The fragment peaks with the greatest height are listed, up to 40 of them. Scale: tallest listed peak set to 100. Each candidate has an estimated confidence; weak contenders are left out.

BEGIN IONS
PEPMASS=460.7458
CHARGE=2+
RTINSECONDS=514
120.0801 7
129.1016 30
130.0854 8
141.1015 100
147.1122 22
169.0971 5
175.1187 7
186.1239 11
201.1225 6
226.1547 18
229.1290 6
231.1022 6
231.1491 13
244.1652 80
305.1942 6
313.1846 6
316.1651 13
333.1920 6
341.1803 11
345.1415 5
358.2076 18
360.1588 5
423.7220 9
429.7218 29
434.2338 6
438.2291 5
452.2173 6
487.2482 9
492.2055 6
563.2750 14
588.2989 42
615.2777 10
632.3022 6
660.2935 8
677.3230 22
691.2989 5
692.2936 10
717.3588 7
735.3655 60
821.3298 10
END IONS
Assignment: K[Carbamidomethyl]FTENPK - 70%; or [Carbamidomethyl]-KFTENPK - 20%
Source protein: Hydroxyacyl-coenzyme A dehydrogenase, mitochondrial (Hadh, Q61425); Protein's organism: Mus musculus; Observed mass: 919.477 Da
Interpreted peaks under the best match: 120.0801 Imm-F, 129.1016 y1-H2O+, 130.0854 y1-NH3+, 147.1122 y1+, 226.1547 y2-H2O+, 244.1652 y2+, 305.1942 a2+, 316.1651 b2-NH3+, 333.1920 b2+, 341.1803 y3-NH3+, 345.1415 internal-TEN, 358.2076 y3+, 434.2338 b3+, 487.2482 y4+, 492.2055 internal-FTEN, 563.2750 b4+, 588.2989 y5+, 660.2935 b5-NH3+, 677.3230 b5+, 717.3588 y6-H2O+, 735.3655 y6+

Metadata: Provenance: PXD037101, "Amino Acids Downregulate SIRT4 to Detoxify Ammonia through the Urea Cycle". The sample under study is from Mus musculus. Sample conditions: material: liver; extract: carbamyl-lysine peptide immunoenrichment. The digesting enzyme was trypsin. Fragment spectra were generated by HCD and measured on Orbitrap Fusion Lumos.